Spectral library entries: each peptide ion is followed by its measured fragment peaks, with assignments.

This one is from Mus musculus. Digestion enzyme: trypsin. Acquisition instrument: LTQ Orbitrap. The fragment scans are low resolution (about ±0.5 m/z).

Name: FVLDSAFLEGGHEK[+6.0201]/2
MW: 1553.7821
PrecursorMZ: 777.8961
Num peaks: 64
475.27 11 b4
476.37 10
512.35 10
533.23 55 y5
541.16 9
545.45 11
551.46 13
583.43 12
598.48 10 y11++
615.39 9 b6-H2O
623.30 11
644.48 8
645.97 19
654.73 100 y12++
661.51 11
662.43 47 y6
671.70 9
674.47 9
677.18 10
695.33 13
696.39 13
704.40 12 y13++
705.40 11
732.40 12
740.78 9
741.97 59
746.62 10
754.81 9
755.80 15
756.62 8
757.54 10
758.83 13
759.66 50
760.50 12
761.50 30
762.52 17
763.54 9
768.23 86
768.95 49 precursor-H2O++
874.65 24
875.61 10
881.50 10
882.64 10
922.44 71 y8
985.62 11
992.94 9
993.60 21 y9
994.52 11 y9 13C
1002.59 30
1003.61 15
1022.49 10 b9
1029.01 12
1029.78 12
1079.46 11 b10
1080.59 50 y10
1101.73 15
1102.72 10
1114.57 12
1185.86 9
1186.68 20
1195.47 47 y11
1229.73 12
1273.69 14 b12
1308.66 40 y12
Conf.: almost certain, 99%

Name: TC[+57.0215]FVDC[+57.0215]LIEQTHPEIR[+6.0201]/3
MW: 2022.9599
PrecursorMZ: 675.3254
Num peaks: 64
210.07 2
227.05 2
262.17 3 b2
318.09 3
409.28 4 b3
508.33 4
520.36 4 y4
564.85 5 y9++
568.24 3
585.55 3
590.97 2
594.01 4
594.86 2
599.52 2
603.05 6
603.98 3
609.27 2
621.21 4
630.05 3
630.83 7
633.54 2
639.45 23 y5-H2O
644.83 10
645.66 8
646.40 2
648.68 4
651.26 10
653.20 9
654.66 14
656.78 7
657.65 13 y5
658.44 2
660.52 7
661.90 3
662.91 17
663.64 7
666.22 26
701.31 6
702.34 3
712.55 4
747.93 3
757.21 3
758.78 21 y12++
759.66 5
802.92 2
808.40 34 y13++
809.36 2
852.66 2
857.06 3
862.01 4
866.07 2 b14++
868.02 2
872.62 3
879.10 3
880.57 21
881.95 100 y14++
882.71 15
886.77 2
908.92 2
917.16 7
926.23 2
930.28 3
1015.52 2 y8
1055.52 2
Conf.: almost certain, 99%